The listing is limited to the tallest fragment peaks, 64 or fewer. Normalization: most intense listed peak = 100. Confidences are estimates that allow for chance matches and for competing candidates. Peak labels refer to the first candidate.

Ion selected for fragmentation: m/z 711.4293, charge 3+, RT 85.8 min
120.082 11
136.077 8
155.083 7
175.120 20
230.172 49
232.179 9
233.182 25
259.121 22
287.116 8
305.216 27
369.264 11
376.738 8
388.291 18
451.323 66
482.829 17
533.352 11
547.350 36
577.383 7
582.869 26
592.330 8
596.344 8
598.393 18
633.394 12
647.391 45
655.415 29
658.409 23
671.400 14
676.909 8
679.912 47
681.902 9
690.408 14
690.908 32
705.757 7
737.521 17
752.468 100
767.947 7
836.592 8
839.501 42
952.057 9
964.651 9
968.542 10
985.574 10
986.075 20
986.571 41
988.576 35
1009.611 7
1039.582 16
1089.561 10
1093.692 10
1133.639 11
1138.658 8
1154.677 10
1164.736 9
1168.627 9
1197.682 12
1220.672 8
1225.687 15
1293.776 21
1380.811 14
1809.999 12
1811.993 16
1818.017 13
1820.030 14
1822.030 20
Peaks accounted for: [(451.323, "y1"), (598.393, "y2"), (655.415, "y3"), (752.468, "y4"), (376.738, "y4++"), (839.501, "y5"), (968.542, "y6"), (1039.582, "y7"), (1168.627, "y8"), (737.521, "b1"), (369.264, "b1++"), (836.592, "b2"), (964.651, "b3"), (482.829, "b3++"), (1093.692, "b4"), (547.350, "b4++"), (1164.736, "b5"), (582.869, "b5++"), (1293.776, "b6"), (647.391, "b6++"), (1380.811, "b7"), (690.908, "b7++"), (767.947, "b9++"), (681.902, "b7-H2O++"), (705.757, "prec-NH3+++"), (155.083, "int. PG"), (120.082, "immonium F"), (305.216, "intact tag")]
Rank 1: [TMTpro]-K[TMTpro]VQEAESPGFK[TMTpro] [99%]
Error: +9.5 ppm | Bond coverage: 10 of 10 | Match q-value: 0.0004 | Order not shown by the fragments: none

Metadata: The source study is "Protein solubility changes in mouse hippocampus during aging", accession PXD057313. Sampled organism(s): Mus musculus. The sample: run type: fraction series; material: hippocampus; fraction: 7. Enzyme: trypsin. Spectra were acquired by HCD fragmentation; the instrument was Orbitrap Exploris 480.